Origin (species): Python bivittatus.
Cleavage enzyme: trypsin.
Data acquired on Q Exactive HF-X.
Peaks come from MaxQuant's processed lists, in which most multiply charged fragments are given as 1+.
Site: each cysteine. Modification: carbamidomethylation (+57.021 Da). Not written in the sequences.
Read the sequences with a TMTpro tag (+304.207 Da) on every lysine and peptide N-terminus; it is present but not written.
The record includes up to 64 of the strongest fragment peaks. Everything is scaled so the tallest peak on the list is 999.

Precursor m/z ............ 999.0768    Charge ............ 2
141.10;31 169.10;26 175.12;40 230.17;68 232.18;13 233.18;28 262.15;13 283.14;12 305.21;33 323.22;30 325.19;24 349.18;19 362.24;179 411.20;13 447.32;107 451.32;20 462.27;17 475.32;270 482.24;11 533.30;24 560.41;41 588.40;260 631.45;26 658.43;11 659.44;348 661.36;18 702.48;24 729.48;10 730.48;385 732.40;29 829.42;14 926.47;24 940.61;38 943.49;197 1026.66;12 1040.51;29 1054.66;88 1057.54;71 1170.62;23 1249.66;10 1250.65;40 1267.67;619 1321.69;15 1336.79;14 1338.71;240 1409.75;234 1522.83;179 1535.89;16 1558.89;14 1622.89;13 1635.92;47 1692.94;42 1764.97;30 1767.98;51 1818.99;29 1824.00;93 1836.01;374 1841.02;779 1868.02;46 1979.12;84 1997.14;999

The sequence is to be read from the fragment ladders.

Neutral precursor mass: 1996.139 Da, from m/z 999.0768 at charge 2+.

We read the y series from the C-terminus, starting from water plus a proton (19.018):
y1 175.12: +156.10 = R
y2 262.15: +87.03 = S
y3 349.18: +87.03 = S
y4 462.27: +113.09 = L/I
y5 533.30: +71.03 = A
y6 661.36: +128.06 = Q
y7 732.40: +71.04 = A
y9 943.49: +211.09 = maybe N + P; order not shown
y10 1057.54: +114.05 = N
y11 1170.62: +113.08 = L/I
y12 1267.67: +97.05 = P
y13 1338.71: +71.04 = A
y14 1409.75: +71.04 = A
y15 1522.83: +113.08 = L/I
y16 1635.92: +113.09 = L/I
Interval from the last y ion to the full peptide (MH+): 361.23 = G with the terminal +304.21

b series, read from the N-terminus, beginning at a proton (1.007):
b1 362.24: +361.23 = G with the terminal +304.21
b2 475.32: +113.08 = L/I
b3 588.40: +113.08 = L/I
b4 659.44: +71.04 = A
b5 730.48: +71.04 = A
b7 940.61: +210.13 = maybe L/I + P; order not shown
b8 1054.66: +114.05 = N
b? 1336.79: +282.13 = unidentified residues
b? 1535.89: +199.10 = maybe A + Q; order not shown

What the steps support is GLLAAPLN<211.09>AQALSSR; they leave the rest open. L is written for L/I.

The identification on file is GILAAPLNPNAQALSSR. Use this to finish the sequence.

The gap of 211.09 is PN, calculated 211.096.
Total: 1996.139 Da calculated, 1996.139 Da from the precursor.

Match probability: 0.99
Annotation: 175.12 y1, 262.15 y2, 349.18 y3, 462.27 y4, 533.30 y5, 661.36 y6, 732.40 y7, 943.49 y9, 1057.54 y10, 1170.62 y11, 1267.67 y12, 1338.71 y13, 1409.75 y14, 1522.83 y15, 1635.92 y16, 362.24 b1, 475.32 b2, 588.40 b3, 659.44 b4, 730.48 b5, 940.61 b7, 1054.66 b8, 1336.79 b11, 1535.89 b13, 829.42 y8-NH3, 926.47 y9-NH3, 1040.51 y10-NH3, 1249.66 y12-H2O, 1250.65 y12-NH3, 1321.69 y13-NH3, 447.32 a2, 560.41 a3, 631.45 a4, 702.48 a5, 1026.66 a8, 1997.14 precursor, 141.10 int AP-CO, 169.10 int AP, 283.14 int PNA, 325.19 int PLN, 411.20 int PNAQ, 482.24 int PNAQA, 305.21 tag ion